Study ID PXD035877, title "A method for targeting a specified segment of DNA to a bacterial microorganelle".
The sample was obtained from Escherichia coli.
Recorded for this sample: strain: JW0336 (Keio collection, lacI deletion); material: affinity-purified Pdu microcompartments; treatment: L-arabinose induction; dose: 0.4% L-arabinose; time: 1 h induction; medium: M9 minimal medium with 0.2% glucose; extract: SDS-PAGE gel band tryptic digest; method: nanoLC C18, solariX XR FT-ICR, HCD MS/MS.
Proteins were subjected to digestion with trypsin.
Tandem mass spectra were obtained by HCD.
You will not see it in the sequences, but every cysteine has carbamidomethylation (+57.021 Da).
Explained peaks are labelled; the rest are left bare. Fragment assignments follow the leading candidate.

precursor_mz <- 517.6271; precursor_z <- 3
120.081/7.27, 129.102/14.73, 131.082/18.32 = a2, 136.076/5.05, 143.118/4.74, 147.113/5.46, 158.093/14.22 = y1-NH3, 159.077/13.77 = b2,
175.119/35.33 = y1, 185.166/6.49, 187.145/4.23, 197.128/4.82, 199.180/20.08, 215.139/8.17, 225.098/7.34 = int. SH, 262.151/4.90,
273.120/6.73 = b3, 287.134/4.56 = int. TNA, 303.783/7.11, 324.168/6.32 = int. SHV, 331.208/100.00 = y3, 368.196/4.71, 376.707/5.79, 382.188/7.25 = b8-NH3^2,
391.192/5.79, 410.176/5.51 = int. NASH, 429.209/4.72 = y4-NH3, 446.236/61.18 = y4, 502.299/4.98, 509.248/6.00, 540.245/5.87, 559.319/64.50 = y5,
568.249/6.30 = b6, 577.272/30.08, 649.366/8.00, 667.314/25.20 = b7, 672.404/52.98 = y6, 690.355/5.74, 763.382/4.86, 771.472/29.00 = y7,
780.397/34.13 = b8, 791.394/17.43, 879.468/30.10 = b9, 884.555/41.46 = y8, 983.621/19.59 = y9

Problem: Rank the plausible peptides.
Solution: {"GTNASHVLVLIDGVR": 0.99}

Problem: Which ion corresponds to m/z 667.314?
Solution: The ion b7 accounts for m/z 667.314: the first 7 residues (GTNASHV), charge 1+.

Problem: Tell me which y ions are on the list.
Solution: y1, y3, y4, y5, y6, y7, y8 and y9.

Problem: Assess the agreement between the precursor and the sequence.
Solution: Computed m/z 517.6265, giving +1.2 ppm error.

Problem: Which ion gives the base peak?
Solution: At m/z 331.208 the ion is y3, which denotes the last 3 residues (GVR), charge 1+.